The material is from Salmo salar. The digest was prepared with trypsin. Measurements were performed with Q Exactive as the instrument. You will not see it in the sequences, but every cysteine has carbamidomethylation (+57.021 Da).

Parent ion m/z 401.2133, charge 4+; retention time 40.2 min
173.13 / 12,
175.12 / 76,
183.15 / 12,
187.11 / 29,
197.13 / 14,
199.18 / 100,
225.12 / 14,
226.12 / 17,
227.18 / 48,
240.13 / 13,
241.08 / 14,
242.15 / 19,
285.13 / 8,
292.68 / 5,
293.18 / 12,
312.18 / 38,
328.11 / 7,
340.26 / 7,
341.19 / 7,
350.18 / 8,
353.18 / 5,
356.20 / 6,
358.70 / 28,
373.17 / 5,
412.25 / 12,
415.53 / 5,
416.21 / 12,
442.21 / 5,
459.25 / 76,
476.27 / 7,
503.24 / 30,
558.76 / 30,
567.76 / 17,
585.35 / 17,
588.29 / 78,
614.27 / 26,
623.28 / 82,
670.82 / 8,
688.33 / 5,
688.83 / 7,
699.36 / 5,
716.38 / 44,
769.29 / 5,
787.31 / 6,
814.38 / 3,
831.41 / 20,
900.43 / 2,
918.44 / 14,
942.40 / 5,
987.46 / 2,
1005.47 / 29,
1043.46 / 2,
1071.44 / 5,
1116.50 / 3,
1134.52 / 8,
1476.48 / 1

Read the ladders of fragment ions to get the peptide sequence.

The precursor sits at m/z 401.2133 with charge 4+, so the neutral mass is 1600.824 Da.

The y series is read from the C-terminus and starts from water plus a proton (19.018):
y1 175.12: +156.10 = R
y2 312.18: +137.06 = H
y3 459.25: +147.07 = F
y4 588.29: +129.04 = E
y5 716.38: +128.09 = K
y6 831.41: +115.03 = D
y7 918.44: +87.03 = S
y8 1005.47: +87.03 = S
y9 1134.52: +129.05 = E
Difference between MH+ and the last y ion: 467.31 = an unread stretch

Series: b; read from: N-terminus; start: a proton (1.007):
b2 227.18: +226.17 = a mass that would fit L/I + L/I
b3 340.26: +113.08 = L/I

From b 340.26, y 1134.52 and the neutral mass: 128.06 = Q

From these steps alone: [226.17]LQESSDKEFHR. Each L may be isoleucine.

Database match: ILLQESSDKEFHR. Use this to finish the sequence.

226.17: IL, 226.168 by calculation
Calculated mass 1600.821 Da; observed 1600.824 Da.

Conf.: 99%
Explained peaks: y1 at 175.12, y2 at 312.18, y3 at 459.25, y4 at 588.29, y5 at 716.38, y5(2+) at 358.70, y6 at 831.41, y6(2+) at 416.21, y7 at 918.44, y8 at 1005.47, y8(2+) at 503.24, y9 at 1134.52, y9(2+) at 567.76, y11(2+) at 688.33, b2 at 227.18, b3 at 340.26, y5-17 at 699.36, y5-17(2+) at 350.18, y6-17 at 814.38, y7-18 at 900.43, y8-18 at 987.46, y9-18 at 1116.50, y9-18(2+) at 558.76, y10-17(2+) at 623.28, a2 at 199.18, int(LQ) at 242.15, int(FH) at 285.13, int(DKE) at 373.17, y11(2+) isotope at 688.83